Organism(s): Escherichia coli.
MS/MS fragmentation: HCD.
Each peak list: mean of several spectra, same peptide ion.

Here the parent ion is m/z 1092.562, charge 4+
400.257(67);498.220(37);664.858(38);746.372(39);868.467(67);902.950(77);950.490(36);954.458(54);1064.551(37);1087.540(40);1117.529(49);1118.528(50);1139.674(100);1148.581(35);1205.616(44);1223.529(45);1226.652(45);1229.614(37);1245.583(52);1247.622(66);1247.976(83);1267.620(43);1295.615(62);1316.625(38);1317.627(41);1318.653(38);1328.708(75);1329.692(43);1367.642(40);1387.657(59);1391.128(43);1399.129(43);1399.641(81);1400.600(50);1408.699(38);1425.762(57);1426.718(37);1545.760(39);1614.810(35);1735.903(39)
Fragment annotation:
| m/z | ion |
|---|---|
| 498.220 | b5+ |
| 664.858 | y12++ |
| 868.467 | y16++ |
| 1328.708 | y12+ |
| 1329.692 | y12+ isotope |
Candidate peptides:
1. E[Glu->pyro-Glu]IADSIGAYLFVDM[Oxidation]AHVAGLVAAGVYPNPVPHAHVVTTTTHK (prob. 0.60)